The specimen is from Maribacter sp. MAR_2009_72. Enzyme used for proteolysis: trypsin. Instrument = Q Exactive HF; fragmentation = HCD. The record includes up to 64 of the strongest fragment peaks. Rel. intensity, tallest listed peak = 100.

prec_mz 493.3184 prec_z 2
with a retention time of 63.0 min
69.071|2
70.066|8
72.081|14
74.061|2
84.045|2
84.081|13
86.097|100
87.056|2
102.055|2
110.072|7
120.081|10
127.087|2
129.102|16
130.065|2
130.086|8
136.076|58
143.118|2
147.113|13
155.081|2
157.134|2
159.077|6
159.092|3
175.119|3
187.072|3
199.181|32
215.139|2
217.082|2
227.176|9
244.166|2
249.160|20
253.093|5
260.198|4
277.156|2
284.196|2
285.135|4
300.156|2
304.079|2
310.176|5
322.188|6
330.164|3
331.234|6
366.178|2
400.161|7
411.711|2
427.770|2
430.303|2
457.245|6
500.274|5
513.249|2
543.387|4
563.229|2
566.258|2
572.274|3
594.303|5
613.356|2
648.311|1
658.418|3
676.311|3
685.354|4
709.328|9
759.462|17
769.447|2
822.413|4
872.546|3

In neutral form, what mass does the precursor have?
Using (m/z − 1.00728) × 2, the mass is 984.622 Da.

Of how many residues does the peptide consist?
It has 9 residues.

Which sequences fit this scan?
LLTDLVALK
How sure: 99%

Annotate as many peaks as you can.
72.081 [immonium V], 74.061 [immonium T], 84.081 [immonium K-NH3], 86.097 [immonium L/I], 129.102 [y1-H2O], 130.086 [y1-NH3], 147.113 [y1], 199.181 [a2], 215.139 [int. LT], 217.082 [int. TD], 227.176 [b2], 260.198 [y2], 284.196 [int. LVA], 330.164 [int. LTD], 331.234 [y3], 427.770 [y8-H2O++], 430.303 [y4], 543.387 [y5], 658.418 [y6], 759.462 [y7], 872.546 [y8]

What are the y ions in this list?
y1, y2, y3, y4, y5, y6, y7 and y8.

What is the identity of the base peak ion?
m/z 86.097, ion immonium L/I, the immonium ion of leucine or isoleucine.